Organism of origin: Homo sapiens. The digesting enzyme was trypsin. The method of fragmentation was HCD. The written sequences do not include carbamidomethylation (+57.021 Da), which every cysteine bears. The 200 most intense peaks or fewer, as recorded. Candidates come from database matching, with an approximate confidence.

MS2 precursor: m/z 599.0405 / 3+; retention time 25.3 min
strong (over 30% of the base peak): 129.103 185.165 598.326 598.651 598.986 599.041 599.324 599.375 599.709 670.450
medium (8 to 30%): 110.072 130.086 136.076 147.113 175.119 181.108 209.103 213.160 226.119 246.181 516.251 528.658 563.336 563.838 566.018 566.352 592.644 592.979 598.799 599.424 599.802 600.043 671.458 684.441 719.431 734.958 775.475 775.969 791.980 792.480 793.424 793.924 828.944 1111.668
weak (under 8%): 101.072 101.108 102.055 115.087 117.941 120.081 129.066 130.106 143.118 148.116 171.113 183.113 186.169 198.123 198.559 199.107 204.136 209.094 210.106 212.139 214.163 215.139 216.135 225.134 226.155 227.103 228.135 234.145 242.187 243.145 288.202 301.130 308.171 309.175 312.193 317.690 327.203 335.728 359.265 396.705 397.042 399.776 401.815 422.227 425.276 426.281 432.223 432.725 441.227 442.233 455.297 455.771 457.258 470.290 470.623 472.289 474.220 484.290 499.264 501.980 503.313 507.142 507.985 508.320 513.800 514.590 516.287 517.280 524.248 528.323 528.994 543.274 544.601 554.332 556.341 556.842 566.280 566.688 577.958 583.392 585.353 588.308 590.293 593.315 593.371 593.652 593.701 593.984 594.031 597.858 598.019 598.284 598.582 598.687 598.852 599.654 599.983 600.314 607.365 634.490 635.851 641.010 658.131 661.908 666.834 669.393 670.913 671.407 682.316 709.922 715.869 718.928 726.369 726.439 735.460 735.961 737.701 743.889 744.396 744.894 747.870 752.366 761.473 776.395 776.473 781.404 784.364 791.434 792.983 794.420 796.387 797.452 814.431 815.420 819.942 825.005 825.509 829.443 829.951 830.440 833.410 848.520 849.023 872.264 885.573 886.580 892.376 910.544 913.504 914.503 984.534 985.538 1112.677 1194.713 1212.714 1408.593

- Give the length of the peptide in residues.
  The peptide has 16 residues.

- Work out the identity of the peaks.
  101.108 [Imm-K]; 102.055 [Imm-E]; 129.103 [y1-H2O]; 130.086 [y1-NH3]; 130.106 [y1-H2O M+1]; 147.113 [y1]; 148.116 [y1 M+1]; 185.165 [a2]; 186.169 [a2 M+1]; 213.160 [b2]; 214.163 [b2 M+1]; 246.181 [y2]; 312.193 [internal-PTI]; 327.203 [b3]; 335.728 [y6++]; 359.265 [y3]; 399.776 [y7++]; 425.276 [internal-PTIL]; 442.233 [internal-PESK]; 455.297 [b4]; 455.771 [b8++]; 472.289 [internal-NKKT]; 528.323 [y14+++]; 528.658 [y14+++ M+1]; 528.994 [y14+++ M+2]; 554.332 [b10-H2O++]; 556.341 [y10++]; 556.842 [y10++ M+1]; 563.336 [b10++]; 563.838 [b10++ M+1]; 566.018 [y15+++]; 566.352 [y15+++ M+1]; 566.688 [y15+++ M+2]; 583.392 [b5]; 593.371 [precursor-NH3+++]; 593.701 [precursor-NH3+++ M+1]; 594.031 [precursor-NH3+++ M+2]; 599.041 [precursor+++]; 599.375 [precursor+++ M+1]; 599.709 [precursor+++ M+2]; 600.043 [precursor+++ M+3]; 661.908 [y12-H2O++]; 670.450 [y6]; 670.913 [y12++]; 671.458 [y6 M+1]; 684.441 [b6]; 709.922 [b13-H2O++]; 718.928 [b13++]; 719.431 [b13++ M+1]; 726.439 [y13-NH3++]; 734.958 [y13++]; 735.460 [y13++ M+1]; 735.961 [y13++ M+2]; 775.475 [b14++]; 791.980 [y14++]; 792.480 [y14++ M+1]; 792.983 [y14++ M+2]; 825.005 [b15++]; 825.509 [b15++ M+1]; 848.520 [y15++]; 849.023 [y15++ M+1]; 885.573 [y8]; 886.580 [y8 M+1]; 910.544 [b8]; 1111.668 [y10]; 1112.677 [y10 M+1]; 1194.713 [y11-H2O]; 1212.714 [y11]

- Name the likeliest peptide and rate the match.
  - VLNKKTPESKPTILVK (prob. 99%)